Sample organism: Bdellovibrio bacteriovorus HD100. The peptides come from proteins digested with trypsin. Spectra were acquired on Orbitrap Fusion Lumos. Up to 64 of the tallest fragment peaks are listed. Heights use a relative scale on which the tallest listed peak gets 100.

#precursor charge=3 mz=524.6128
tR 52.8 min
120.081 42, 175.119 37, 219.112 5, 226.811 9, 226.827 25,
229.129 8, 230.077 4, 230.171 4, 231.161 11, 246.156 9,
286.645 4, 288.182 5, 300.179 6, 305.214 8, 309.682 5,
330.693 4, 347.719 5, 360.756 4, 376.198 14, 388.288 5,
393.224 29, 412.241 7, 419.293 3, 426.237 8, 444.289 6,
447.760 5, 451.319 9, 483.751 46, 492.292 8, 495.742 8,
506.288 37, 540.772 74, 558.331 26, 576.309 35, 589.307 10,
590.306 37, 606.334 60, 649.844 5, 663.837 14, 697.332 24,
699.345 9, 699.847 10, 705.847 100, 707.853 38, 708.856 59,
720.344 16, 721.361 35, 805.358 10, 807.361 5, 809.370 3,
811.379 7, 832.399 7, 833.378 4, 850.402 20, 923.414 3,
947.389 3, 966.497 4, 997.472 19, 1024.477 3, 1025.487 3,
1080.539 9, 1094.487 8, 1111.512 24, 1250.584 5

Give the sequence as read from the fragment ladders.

The precursor ion at m/z 524.6128 carries charge 3+, so its neutral mass is 1570.817 Da.

y fragments, read from the C-terminus, starting with one water and one proton (19.018):
y1 175.119: +156.101 = R
y2 246.156: +71.037 = A
y3 393.224: +147.068 = F
y4 492.292: +99.068 = V
y5 606.334: +114.042 = N
y6 721.361: +115.027 = D
y7 850.402: +129.041 = E
y8 997.472: +147.070 = F
y9 1111.512: +114.040 = N
Remaining mass between the last y ion and MH+: 460.31 = R with the terminal +304.21

b ions: N-terminus first, starting mass one proton (1.007):
b 966.497: +965.490 = residues not identified by this step
b 1080.539: +114.042 = N

Matched peptide: [TMTpro]-RNFEDNVFAR. Calculated mass: 1570.818 Da.

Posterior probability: 99%
Interpreted peaks: imm F (120.081), y1 (175.119), int. FA (219.112), y2-NH3 (229.129), int. DN (230.077), b1++ (231.161), y2 (246.156), b2++ (288.182), cleaved tag (305.214), y3-NH3 (376.198), y3 (393.224), b4++ (426.237), b5++ (483.751), y4 (492.292), b6++ (540.772), b2-NH3 (558.331), y5-NH3 (589.307), b7++ (590.306), y5 (606.334), b8++ (663.837), y6 (721.361), y7-H2O (832.399), y7-NH3 (833.378), y7 (850.402), b5 (966.497), y8 (997.472), b6 (1080.539), y9-NH3 (1094.487), y9 (1111.512)